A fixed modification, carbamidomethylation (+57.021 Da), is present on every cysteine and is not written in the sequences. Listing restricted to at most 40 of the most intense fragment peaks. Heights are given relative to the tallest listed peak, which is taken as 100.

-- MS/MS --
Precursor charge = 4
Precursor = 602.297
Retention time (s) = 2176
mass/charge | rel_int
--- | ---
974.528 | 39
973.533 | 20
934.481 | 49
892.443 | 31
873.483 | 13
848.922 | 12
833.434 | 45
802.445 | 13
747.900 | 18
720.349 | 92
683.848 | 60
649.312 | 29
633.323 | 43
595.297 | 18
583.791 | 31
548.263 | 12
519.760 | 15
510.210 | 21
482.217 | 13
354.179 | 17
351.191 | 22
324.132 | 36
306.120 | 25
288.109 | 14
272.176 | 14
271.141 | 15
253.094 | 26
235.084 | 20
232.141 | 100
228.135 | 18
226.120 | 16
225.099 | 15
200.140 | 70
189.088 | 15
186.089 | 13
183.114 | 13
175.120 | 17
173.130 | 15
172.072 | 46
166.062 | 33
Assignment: [Formyl]-HSAWISSDKTVQAHETRPDGR
P(correct): 80%
Also possible: HS[Formyl]AWISSDKTVQAHETRPDGR (5%)
Too few site-determining ions to place the modification firmly.
Assignments, taking the likeliest candidate: 166.062 -> b1 | 175.120 -> y1 | 200.140 -> int(VQ-CO) | 225.099 -> a2 | 228.135 -> int(VQ) | 232.141 -> y2 | 235.084 -> b2-H2O | 253.094 -> b2 | 306.120 -> b3-H2O | 324.132 -> b3 | 351.191 -> y6++ | 482.217 -> a4 | 510.210 -> b4 | 519.760 -> y9++ | 583.791 -> y10++ | 595.297 -> y16+++ | 633.323 -> y11++ | 683.848 -> y12++ | 720.349 -> b13++ | 747.900 -> y13++ | 848.922 -> y15++ | 892.443 -> y16++

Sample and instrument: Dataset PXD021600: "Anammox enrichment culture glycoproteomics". The study's record names Candidatus Kuenenia stuttgartensis and Candidatus Brocadia sapporoensis. Conditions of this sample: material: enrichment culture biomass. The digest was prepared with trypsin. Run on Q Exactive, fragmented with HCD.